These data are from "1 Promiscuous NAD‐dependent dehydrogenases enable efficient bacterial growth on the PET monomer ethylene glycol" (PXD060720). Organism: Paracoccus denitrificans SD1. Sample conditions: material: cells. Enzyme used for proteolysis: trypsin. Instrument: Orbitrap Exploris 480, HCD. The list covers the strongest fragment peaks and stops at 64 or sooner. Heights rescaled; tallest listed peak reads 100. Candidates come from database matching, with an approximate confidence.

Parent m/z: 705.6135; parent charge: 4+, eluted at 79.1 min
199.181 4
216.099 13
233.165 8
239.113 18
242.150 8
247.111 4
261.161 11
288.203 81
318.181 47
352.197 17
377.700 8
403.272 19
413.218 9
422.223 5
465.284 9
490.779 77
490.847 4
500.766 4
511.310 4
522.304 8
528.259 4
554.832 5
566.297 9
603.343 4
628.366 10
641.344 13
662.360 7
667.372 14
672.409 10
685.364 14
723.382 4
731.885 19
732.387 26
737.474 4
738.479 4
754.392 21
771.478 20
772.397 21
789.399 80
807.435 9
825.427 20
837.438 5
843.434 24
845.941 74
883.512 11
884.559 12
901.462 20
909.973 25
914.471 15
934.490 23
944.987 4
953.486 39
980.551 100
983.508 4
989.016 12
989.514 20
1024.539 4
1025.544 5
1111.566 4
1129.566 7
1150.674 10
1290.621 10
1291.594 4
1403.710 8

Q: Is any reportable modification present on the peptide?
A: No, none.

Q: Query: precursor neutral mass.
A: M = (m/z − 1.00728) × 4 = 2818.425 Da.

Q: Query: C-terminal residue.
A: Arginine, written R.

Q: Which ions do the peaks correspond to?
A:
216.099	internal-SQ
239.113	b2
242.150	internal-QI
288.203	y2
352.197	b3
377.700	b7-H2O 2+
413.218	b8-H2O 2+
422.223	b8 2+
465.284	b4
522.304	b5
566.297	y4
603.343	y9 2+
662.360	y5-NH3
667.372	y10 2+
685.364	b6
723.382	y11-NH3 2+
731.885	y11 2+
732.387	y11 2+ isotope
754.392	b7-H2O
772.397	b7
789.399	y12 2+
807.435	y6
825.427	b8-H2O
837.438	y13-NH3 2+
843.434	b8
845.941	y13 2+
901.462	y14-NH3 2+
909.973	y14 2+
914.471	b9
953.486	y15 2+
983.508	b10-H2O
989.016	y16 2+
989.514	y16 2+ isotope
1111.566	b11-H2O
1129.566	b11

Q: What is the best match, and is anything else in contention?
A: THLIGYSAASQIDEQRLEQLYDLR, very strong

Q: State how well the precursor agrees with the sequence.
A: Referenced to the computed m/z of 705.6135, the error is 0.0 ppm.

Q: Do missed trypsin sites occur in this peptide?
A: 1 altogether: after R16.